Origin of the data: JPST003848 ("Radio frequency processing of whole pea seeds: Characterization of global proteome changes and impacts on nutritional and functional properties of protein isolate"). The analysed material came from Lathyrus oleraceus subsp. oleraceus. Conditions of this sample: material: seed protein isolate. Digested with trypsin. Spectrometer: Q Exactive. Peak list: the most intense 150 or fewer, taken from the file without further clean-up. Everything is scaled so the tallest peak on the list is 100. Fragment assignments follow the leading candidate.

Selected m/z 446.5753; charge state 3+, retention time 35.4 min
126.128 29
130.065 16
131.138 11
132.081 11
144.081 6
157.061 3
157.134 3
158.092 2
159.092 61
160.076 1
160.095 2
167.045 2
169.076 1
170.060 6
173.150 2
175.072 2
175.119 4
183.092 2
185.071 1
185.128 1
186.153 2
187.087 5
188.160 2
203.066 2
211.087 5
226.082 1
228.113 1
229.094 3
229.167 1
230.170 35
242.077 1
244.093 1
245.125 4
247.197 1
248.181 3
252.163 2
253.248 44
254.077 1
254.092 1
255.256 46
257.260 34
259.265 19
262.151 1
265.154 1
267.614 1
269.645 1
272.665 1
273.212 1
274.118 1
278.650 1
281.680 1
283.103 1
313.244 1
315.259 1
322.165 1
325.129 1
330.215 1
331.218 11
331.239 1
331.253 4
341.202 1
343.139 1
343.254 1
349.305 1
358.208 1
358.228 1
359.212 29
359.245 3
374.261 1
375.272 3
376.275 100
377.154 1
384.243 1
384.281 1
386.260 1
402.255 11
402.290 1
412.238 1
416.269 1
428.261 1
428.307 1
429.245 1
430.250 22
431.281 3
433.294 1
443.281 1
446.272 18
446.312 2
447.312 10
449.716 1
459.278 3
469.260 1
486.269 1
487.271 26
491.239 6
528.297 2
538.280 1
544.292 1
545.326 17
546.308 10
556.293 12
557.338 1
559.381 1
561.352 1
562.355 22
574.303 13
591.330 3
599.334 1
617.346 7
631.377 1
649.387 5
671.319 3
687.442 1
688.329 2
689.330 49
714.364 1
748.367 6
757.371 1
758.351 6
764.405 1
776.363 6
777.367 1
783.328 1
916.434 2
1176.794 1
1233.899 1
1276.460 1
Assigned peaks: y1 = 376.275, Imm-W = 159.092, b5 = 689.330, cleaved tag = 230.170, reporter = 126.128, b1 = 359.212, b3 = 487.271, y2 = 562.355, b2 = 430.250, y2-NH3 = 545.326, b4 = 574.303, b4-H2O = 556.293, reporter = 131.138, a1 = 331.218, a2 = 402.255, a4 = 546.308, b6 = 776.363, a6 = 748.367, b6-H2O = 758.351, y3 = 649.387, a3 = 459.278, b5-H2O = 671.319, y1-NH3 = 359.245, int SD-CO = 175.072, int SD = 203.066, Imm-W 13C = 160.095, b2-H2O = 412.238, b3-H2O = 469.260, int SW = 274.118, y3-H2O = 631.377, b6 13C = 777.367, y2(2+) = 281.680
Putative IDs:
1. [TMT6plex]-EAGSDSWK[TMT6plex] [99%]
Elemental formula: C53[13C]8H94N12[15N]2O19
Error: +0.9 ppm
Explained intensity: 60%
Bonds covered: 7 of 7
Order taken from the database: none